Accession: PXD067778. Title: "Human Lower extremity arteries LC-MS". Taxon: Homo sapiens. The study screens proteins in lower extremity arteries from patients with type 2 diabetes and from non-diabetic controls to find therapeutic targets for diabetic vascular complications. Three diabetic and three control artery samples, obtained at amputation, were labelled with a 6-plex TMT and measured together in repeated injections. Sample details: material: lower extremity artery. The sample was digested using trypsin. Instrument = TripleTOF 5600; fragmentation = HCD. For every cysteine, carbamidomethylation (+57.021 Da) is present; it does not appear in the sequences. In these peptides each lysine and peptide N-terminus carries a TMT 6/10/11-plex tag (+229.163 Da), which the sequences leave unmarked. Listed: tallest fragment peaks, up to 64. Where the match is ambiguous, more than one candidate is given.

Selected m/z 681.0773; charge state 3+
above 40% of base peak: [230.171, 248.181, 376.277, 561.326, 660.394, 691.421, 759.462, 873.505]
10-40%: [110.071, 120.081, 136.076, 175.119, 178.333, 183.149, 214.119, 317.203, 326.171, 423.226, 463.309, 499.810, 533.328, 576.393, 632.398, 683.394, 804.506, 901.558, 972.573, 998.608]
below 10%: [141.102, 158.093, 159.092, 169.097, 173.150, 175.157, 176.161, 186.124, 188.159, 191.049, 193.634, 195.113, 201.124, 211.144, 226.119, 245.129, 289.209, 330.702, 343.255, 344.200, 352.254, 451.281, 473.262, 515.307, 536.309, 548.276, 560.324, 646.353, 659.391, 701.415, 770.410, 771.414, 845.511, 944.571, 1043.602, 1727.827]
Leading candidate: SPFVVNVAPPLDLSK - firm
Formula: C90[13C]8H159N19[15N]2O25; Theoretical neutral mass: 2040.2025 Da; Share of listed intensity explained: 77%; Bonds covered: 13 of 14; Source protein: Filamin-C (FLNC, Q14315); Protein positions: 954-968; Observed mass: 2040.210 Da; Stretches of unproven order: P2-F3
Fragment ions: 120.081 -> imm F | 141.102 -> int AP-CO | 169.097 -> int AP | 183.149 -> int PL-CO | 186.124 -> int VN-CO | 195.113 -> int PP | 201.124 -> int LS | 211.144 -> int PL | 214.119 -> int VN | 230.171 -> tag ion | 245.129 -> int PF | 289.209 -> a1 | 317.203 -> b1 | 326.171 -> int PLD | 344.200 -> int PFV | 376.277 -> y1 | 423.226 -> int PPLD | 451.281 -> y6^2 | 463.309 -> y2 | 499.810 -> y7^2 | 533.328 -> a3 | 536.309 -> int PPLDL | 561.326 -> b3 | 576.393 -> y3 | 632.398 -> a4 | 660.394 -> b4 | 691.421 -> y4 | 759.462 -> b5 | 804.506 -> y5 | 845.511 -> a6 | 873.505 -> b6 | 901.558 -> y6 | 972.573 -> b7 | 998.608 -> y7